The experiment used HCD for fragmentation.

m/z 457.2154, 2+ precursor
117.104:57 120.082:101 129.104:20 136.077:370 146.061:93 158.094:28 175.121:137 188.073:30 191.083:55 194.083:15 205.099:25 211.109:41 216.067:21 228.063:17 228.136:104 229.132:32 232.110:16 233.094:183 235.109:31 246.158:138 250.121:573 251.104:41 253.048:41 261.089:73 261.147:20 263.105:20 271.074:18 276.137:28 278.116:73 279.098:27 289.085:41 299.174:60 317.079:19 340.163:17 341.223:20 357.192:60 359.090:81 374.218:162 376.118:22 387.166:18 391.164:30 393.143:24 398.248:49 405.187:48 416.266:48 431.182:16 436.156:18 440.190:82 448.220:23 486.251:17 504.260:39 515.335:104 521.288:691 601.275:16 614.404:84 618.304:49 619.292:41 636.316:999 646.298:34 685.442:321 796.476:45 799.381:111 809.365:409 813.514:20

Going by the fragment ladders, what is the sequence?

A precursor at m/z 457.2154 with charge 2+ means a neutral mass of 912.416 Da.

With water plus a proton (19.018) as the starting point, the y ladder from the C-terminus reads:
y1 175.121: +156.103 = R
y2 246.158: +71.037 = A
y3 374.218: +128.060 = Q
y4 521.288: +147.070 = F
y5 636.316: +115.028 = D
y6 799.381: +163.065 = Y
Step from the final y ion to the whole peptide (MH+): 114.04 = N

b ions read from the N-terminal end; the starting point is a proton (1.007):
b2 278.116: +277.109 = possibly N + Y
b3 393.143: +115.027 = D

NYDFQAR, calculated mass 912.409 Da, is the peptide that was matched.

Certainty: confident, 99%
What each peak is: 120.082 imm. F, 136.077 imm. Y, 158.094 y1-NH3, 175.121 y1, 229.132 y2-NH3, 235.109 internal-DF-CO, 246.158 y2, 250.121 a2, 251.104 internal-YD-CO, 261.089 b2-NH3, 261.147 y4 2+, 263.105 internal-DF, 276.137 internal-FQ, 278.116 b2, 279.098 internal-YD, 357.192 y3-NH3, 374.218 y3, 376.118 b3-NH3, 391.164 internal-DFQ, 393.143 b3, 504.260 y4-NH3, 521.288 y4, 618.304 y5-H2O, 619.292 y5-NH3, 636.316 y5, 799.381 y6